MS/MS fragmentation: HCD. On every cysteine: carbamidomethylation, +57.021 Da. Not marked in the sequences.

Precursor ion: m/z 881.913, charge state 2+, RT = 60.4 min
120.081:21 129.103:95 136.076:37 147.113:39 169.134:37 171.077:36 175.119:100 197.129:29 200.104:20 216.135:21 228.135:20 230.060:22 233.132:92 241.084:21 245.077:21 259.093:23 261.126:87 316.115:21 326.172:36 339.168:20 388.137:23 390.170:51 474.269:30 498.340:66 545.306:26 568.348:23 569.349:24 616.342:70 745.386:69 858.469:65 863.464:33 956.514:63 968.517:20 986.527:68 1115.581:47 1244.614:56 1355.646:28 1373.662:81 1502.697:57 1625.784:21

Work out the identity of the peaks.
175.119 [y1] | 197.129 [b2-CH4SO] | 200.104 [internal AAG] | 233.132 [a2] | 241.084 [internal EE-H2O] | 259.093 [internal EE] | 261.126 [b2] | 326.172 [b3-CH4SO] | 388.137 [internal EEE] | 390.170 [b3] | 474.269 [y4] | 545.306 [y5] | 616.342 [y6] | 745.386 [y7] | 858.469 [y8] | 968.517 [y9-H2O] | 986.527 [y9] | 1115.581 [y10] | 1244.614 [y11] | 1355.646 [y12-H2O] | 1373.662 [y12] | 1502.697 [y13]

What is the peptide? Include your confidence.
M[Oxidation]LEEEEQLEAAGLER
ID confidence: 0.99
Also possible: none

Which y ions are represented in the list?
y1, y4, y5, y6, y7, y8, y9, y10, y11, y12 and y13.

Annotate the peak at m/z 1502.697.
m/z 1502.697 is identified as y13, representing the last 13 residues (EEEEQLEAAGLER), charge 1+.

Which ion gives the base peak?
m/z 175.119 is due to y1, that is, the last residue (R), charge 1+.